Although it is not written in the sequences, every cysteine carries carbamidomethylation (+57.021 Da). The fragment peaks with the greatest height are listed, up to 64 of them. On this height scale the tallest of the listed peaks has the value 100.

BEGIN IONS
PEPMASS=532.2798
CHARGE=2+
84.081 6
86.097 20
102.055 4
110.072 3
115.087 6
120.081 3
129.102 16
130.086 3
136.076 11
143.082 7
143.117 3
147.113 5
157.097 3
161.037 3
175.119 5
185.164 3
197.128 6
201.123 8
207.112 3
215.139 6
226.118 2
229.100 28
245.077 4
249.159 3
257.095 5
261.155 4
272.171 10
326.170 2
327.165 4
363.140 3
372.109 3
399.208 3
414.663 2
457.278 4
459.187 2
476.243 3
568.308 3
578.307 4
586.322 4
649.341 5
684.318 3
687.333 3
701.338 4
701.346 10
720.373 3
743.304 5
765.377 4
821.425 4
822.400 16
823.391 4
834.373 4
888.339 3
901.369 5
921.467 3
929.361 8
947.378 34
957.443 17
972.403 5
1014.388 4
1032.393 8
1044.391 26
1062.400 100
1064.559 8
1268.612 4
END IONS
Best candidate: ELTAAAFANR
ID confidence: 90%
Runners-up: none in contention
Chemical formula: C46H74N14O15 | Calculated mass: 1062.5458 Da | Precursor error: -0.7 ppm | Explained intensity: 11% | Bond coverage: 5 of 9 | Observed mass: 1062.545 Da
Peak annotations:
mz,ion
86.097,L/I immonium
102.055,a1+
120.081,F immonium
175.119,y1+
215.139,a2+
326.170,b3-H2O+
578.307,y5+
649.341,y6+
720.373,y7+
821.425,y8+

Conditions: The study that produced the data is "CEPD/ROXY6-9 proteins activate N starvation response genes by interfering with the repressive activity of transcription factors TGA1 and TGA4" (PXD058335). The origin of the sample is Arabidopsis thaliana. Sample details: strain: Col-0; material: root; treatment: biotin 150 µM, 1 h; extract: streptavidin pull-down of biotinylated proteins. The digesting enzyme was trypsin. The data come from Q Exactive HF. Fragment peaks have been charge-reduced to 1+ wherever their charge could be determined.